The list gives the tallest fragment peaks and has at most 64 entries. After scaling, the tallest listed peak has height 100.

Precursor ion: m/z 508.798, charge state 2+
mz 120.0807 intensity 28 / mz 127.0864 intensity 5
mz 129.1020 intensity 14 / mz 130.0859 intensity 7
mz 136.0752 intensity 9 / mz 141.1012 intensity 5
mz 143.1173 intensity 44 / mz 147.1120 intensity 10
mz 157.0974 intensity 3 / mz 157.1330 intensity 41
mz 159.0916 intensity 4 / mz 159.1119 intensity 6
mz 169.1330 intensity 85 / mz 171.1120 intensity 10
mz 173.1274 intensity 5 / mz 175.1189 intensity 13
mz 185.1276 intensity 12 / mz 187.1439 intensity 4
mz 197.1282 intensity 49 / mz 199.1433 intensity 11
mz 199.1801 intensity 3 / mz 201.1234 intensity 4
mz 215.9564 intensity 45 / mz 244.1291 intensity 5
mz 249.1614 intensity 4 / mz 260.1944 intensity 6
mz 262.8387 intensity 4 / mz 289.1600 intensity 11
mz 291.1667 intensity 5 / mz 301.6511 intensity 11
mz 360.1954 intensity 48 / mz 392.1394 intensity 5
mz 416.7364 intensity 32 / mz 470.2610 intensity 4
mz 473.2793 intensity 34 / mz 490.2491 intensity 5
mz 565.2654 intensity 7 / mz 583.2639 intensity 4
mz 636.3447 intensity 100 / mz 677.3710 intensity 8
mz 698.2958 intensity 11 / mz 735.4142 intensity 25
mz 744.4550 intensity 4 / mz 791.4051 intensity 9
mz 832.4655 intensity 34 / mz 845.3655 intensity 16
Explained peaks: 175.1189 = y1; 289.1600 = y3; 360.1954 = y4; 473.2793 = y5; 636.3447 = y6; 735.4142 = y7; 832.4655 = y8; 416.7364 = y8²⁺; 185.1276 = b2; 157.1330 = a2; 169.1330 = int. PV-CO; 197.1282 = int. PV; 136.0752 = imm. Y
Top hit: ALPVYLAGGR [0.99]
Elemental formula: C47H77N13O12; Calculated monoisotopic mass: 1015.5815 Da; Backbone bonds with an ion: 7 of 9; Observed mass: 1015.581 Da; Residues whose order the peaks leave open: A1-L2

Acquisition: Sample: Mus musculus. Conditions of this sample: material: prostate tissue small extracellular vesicles; extract: ultracentrifugation with iodixanol density cushion. Cleavage enzyme: trypsin. Mass spectrometer: Q Exactive HF. Fragmentation method: HCD.